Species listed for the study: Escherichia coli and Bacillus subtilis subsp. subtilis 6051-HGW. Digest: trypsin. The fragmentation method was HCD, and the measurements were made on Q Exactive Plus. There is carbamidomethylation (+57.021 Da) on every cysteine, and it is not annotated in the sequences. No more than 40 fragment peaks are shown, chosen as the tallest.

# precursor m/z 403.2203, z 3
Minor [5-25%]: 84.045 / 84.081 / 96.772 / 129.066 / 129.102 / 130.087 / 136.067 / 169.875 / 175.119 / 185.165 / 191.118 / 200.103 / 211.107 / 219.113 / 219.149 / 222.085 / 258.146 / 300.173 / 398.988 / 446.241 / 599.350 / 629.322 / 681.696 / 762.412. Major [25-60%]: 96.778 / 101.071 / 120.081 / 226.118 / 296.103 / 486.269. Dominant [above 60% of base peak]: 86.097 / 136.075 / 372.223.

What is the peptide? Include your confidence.
GAAFVYINPQK
Probability: 0.99
Competing matches: nothing close

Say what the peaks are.
- 84.045: imm(Q-17)
- 84.081: imm(K-17)
- 86.097: imm(L/I)
- 101.071: a2
- 120.081: imm(F)
- 129.066: b2
- 129.102: y1-18
- 130.087: y1-17
- 136.075: imm(Y)
- 191.118: AF-28 internal
- 200.103: b3
- 219.113: AF internal
- 226.118: PQ internal
- 258.146: y2-17
- 372.223: y3
- 446.241: b5
- 486.269: y4
- 599.350: y5
- 762.412: y6

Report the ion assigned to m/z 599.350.
The m/z 599.350 peak is y5, meaning the last 5 residues (INPQK), charge 1+.

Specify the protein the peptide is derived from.
Cell wall-binding protein YqgA (yqgA, P54484, Bacillus subtilis), residues 131 to 141.